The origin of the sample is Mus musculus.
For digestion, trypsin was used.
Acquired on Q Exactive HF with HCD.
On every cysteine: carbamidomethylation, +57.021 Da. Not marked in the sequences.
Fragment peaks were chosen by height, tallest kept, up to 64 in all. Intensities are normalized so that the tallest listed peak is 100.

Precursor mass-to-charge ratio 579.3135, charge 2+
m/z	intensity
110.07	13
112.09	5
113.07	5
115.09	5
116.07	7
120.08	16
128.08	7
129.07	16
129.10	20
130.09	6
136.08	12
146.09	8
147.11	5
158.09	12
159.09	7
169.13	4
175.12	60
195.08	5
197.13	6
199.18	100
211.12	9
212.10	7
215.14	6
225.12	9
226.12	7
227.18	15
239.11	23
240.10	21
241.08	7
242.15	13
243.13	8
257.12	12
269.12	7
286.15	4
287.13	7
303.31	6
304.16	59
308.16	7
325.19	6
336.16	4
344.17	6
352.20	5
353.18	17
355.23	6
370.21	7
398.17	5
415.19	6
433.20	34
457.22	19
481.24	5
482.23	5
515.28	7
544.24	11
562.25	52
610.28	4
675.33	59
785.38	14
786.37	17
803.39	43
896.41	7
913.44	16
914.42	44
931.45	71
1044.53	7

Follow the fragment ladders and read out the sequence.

The 2+ precursor at m/z 579.3135 corresponds to a neutral mass of 1156.612 Da.

The y ladder begins at 19.018 (water plus a proton) and is read from the C-terminus:
y1 175.12: +156.10 = R
y2 304.16: +129.04 = E
y3 433.20: +129.04 = E
y4 562.25: +129.05 = E
y5 675.33: +113.08 = L/I
y6 803.39: +128.06 = Q
y7 931.45: +128.06 = Q
y8 1044.53: +113.08 = L/I
Last y ion to MH+: 113.09 = L/I

b ladder as read from the N-terminus, with a proton (1.007) as the base:
b2 227.18: +226.17 = a gap consistent with L/I + L/I
b3 355.23: +128.05 = Q

Record: peptide LIQQLEEER, matched; mass 1156.609 Da, calculated. Telling L from I takes more than these masses.

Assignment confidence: 0.99
Annotation: {"112.09": "immonium R-NH3", "158.09": "y1-NH3+", "175.12": "y1+", "199.18": "a2+", "215.14": "internal LE-CO", "225.12": "internal LE-H2O", "227.18": "b2+", "242.15": "internal IQ", "243.13": "internal LE", "257.12": "internal QQ", "286.15": "y2-H2O+", "287.13": "y2-NH3+", "304.16": "y2+", "355.23": "b3+", "370.21": "internal IQQ", "415.19": "y3-H2O+", "433.20": "y3+", "457.22": "y7-H2O++", "544.24": "y4-H2O+", "562.25": "y4+", "675.33": "y5+", "785.38": "y6-H2O+", "786.37": "y6-NH3+", "803.39": "y6+", "913.44": "y7-H2O+", "914.42": "y7-NH3+", "931.45": "y7+", "1044.53": "y8+"}